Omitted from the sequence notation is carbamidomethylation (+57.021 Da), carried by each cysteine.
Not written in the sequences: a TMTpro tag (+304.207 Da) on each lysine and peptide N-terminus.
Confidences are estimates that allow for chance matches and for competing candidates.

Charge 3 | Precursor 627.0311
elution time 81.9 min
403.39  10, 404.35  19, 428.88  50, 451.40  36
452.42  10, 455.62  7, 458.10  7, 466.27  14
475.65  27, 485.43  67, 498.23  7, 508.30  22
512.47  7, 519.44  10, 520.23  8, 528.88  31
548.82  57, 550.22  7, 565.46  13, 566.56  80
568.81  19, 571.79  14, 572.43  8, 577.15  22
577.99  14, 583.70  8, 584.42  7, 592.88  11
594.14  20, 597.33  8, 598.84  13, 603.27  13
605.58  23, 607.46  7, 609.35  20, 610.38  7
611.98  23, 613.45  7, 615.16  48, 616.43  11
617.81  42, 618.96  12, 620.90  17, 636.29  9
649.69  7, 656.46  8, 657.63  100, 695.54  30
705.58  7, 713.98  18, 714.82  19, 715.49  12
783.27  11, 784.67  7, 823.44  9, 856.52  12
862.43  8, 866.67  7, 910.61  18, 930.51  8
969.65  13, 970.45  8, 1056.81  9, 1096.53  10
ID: VPAANVLSQES[+27.9949]K
How sure: probable, 90%
PTMs: formylation on S11; Molecular formula: C70[13C]14H141N17[15N]4O26; Protein: Isovaleryl-CoA dehydrogenase, mitochondrial (Ivd, Q9JHI5); Protein positions: 261-272; Neutral mass: 1878.071 Da; Order not fixed by the main ion series: P2-A3, A4-V6
Labelled peaks:
y1	451.40
y2	566.56
y3	695.54
y4	823.44
y5	910.61
y6++	512.47
b1	404.35
b3	572.43
b6++	428.88
b7	969.65
b7++	485.43
b8	1056.81
b8++	528.88
b9++	592.88
b10++	657.63
y1 M+1	452.42
b7 M+1	970.45

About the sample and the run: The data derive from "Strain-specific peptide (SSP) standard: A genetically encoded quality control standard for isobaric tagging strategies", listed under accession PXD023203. In terms of species, the sample is from Mus musculus. The sample: material: liver; mixed channels: liver from 8 mouse strains (129S1/SvImJ, A/J, C57BL/6J, CAST/EiJ, NOD/ShiLtJ, NZO/HlLtJ, PWK/PhJ, WSB/EiJ). Protein digestion was performed with trypsin. Mass spectrometer Orbitrap Eclipse, fragmentation CID. The fragment scans are low resolution (about ±0.5 m/z).